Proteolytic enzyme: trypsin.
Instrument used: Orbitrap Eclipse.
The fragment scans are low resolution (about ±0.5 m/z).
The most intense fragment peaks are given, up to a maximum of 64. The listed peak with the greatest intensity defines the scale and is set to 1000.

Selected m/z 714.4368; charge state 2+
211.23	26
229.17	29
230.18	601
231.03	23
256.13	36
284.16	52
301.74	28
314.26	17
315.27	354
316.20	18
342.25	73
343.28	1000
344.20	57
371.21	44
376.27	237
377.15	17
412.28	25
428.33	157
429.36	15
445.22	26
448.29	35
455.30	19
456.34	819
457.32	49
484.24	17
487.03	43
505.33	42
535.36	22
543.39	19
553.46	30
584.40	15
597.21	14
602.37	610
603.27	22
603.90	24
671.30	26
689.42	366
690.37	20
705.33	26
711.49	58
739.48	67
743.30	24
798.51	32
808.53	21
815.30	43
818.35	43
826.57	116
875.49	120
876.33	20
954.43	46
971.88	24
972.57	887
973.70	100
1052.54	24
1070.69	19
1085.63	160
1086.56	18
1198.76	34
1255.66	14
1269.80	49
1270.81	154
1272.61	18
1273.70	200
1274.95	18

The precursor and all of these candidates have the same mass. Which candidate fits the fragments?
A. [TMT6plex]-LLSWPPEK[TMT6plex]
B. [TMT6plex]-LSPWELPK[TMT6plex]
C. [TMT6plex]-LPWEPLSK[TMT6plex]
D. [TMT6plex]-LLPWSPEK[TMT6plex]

D
Looking at matched b and y ions, we get 11 for A, 5 for B, 5 for C and 15 for D.

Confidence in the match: 0.99
Peak identities: 343.28 b(1); 972.57 y(6); 456.34 b(2); 602.37 y(3); 689.42 y(4); 315.27 a(1); 376.27 y(1); 1085.63 y(7); 428.33 a(2); 875.49 y(5); 826.57 b(5); 973.70 y(6) isotope; 739.48 b(4); 711.49 a(4); 457.32 b(2) isotope; 487.03 y(6)^2; 505.33 y(2); 798.51 a(5); 553.46 b(3); 671.30 y(4)-H2O; 1052.54 b(7); 603.27 y(3) isotope; 535.36 b(3)-H2O; 808.53 b(5)-H2O; 876.33 y(5) isotope; 690.37 y(4) isotope; 1086.56 y(7) isotope; 377.15 y(1) isotope; 584.40 y(3)-H2O